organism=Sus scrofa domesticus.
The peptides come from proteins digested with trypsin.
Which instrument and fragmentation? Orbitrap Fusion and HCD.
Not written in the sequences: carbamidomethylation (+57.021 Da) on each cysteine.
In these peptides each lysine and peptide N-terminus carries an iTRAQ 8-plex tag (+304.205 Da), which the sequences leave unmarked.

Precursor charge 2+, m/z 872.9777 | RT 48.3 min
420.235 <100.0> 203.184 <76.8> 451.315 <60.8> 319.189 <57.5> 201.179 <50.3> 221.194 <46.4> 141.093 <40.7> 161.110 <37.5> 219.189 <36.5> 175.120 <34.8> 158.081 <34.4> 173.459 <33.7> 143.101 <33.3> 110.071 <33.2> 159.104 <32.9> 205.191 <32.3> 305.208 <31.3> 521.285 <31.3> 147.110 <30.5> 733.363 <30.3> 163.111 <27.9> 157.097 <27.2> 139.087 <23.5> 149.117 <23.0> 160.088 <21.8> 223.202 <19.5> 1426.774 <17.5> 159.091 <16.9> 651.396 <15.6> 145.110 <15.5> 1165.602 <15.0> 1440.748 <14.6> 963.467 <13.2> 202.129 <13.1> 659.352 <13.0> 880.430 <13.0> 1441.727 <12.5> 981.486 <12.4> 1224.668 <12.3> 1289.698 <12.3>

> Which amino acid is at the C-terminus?
Lysine, i.e. K.

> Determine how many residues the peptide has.
10 residues in total.

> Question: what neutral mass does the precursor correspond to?
It comes to 1743.941 Da, via (m/z − 1.00728) × 2.

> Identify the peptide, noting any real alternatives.
DTPDFTLAEK
Conf.: 99%
Runners-up: none in contention

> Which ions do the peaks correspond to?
[(420.24, "b1"), (451.32, "y1"), (521.29, "b2"), (651.40, "y3"), (733.36, "b4"), (880.43, "b5"), (963.47, "b6-H2O"), (981.49, "b6"), (1165.60, "b8"), (1224.67, "y8")]

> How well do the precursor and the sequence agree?
theoretical_mz=872.9825; error=-5.5 ppm.

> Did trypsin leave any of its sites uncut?
No missed sites.

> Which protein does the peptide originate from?
Nebulin isoform 3 (A0A481BBQ7), residues 5325 to 5334 (other genes whose proteins hold it: 83).